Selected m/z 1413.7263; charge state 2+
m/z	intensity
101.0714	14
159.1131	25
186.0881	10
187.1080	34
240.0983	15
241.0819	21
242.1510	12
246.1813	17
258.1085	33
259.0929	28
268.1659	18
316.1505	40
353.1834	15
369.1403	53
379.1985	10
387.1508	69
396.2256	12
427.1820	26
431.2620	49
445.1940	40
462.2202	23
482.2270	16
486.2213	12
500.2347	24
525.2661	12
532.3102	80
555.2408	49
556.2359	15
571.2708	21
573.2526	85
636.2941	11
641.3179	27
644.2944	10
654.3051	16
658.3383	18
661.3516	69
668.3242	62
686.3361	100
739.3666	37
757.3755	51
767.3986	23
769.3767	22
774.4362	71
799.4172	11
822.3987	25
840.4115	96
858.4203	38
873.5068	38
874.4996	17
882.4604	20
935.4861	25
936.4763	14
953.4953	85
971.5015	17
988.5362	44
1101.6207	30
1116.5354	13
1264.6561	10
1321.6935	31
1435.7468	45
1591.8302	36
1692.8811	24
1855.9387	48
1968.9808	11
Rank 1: SVEEQIATIYTGVNGYLDVLETGQVK
Confidence: 99%
Runners-up: none close
Chemical formula: C125H200N30O44; Share of listed intensity explained: 81%; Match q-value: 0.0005; Cleavage: one end was not made by the enzyme; Order not fixed by the main ion series: S1-V2, G12-V13, G15-Y16, G23-Q24, V25-K26
Peak labels:
y2	246.1813
y4	431.2620
y5	532.3102
y6	661.3516
y7	774.4362
y8	873.5068
y9	988.5362
y10	1101.6207
y12	1321.6935
y13	1435.7468
y15	1591.8302
y16	1692.8811
y17	1855.9387
b2	187.1080
b3	316.1505
b4	445.1940
b5	573.2526
b6	686.3361
b7	757.3755
b8	858.4203
b9	971.5015
b4-H2O	427.1820
b5-H2O	555.2408
b6-H2O	668.3242
b7-H2O	739.3666
b8-H2O	840.4115
b9-H2O	953.4953
a2	159.1131
a6	658.3383
internal-GQ	186.0881
internal-EQ-H2O	240.0983
internal-EE-H2O	241.0819
internal-QI	242.1510
internal-EQ	258.1085
internal-EE	259.0929
internal-EEQ-H2O	369.1403
internal-EEQ	387.1508
internal-VEEQ	486.2213
internal-EEQI	500.2347
immonium Q	101.0714

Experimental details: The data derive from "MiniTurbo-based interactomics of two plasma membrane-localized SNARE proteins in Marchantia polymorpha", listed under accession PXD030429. Species of origin: Marchantia polymorpha. Streptavidin or Myc-Trap pulldown, on-bead trypsin digestion, stage-tip desalting; nanoLC C18 (EASY-nLC) coupled to Q Exactive (Plus), DDA Top10/Top15 HCD. Digestion: trypsin. Fragment spectra were generated by HCD and measured on Q Exactive.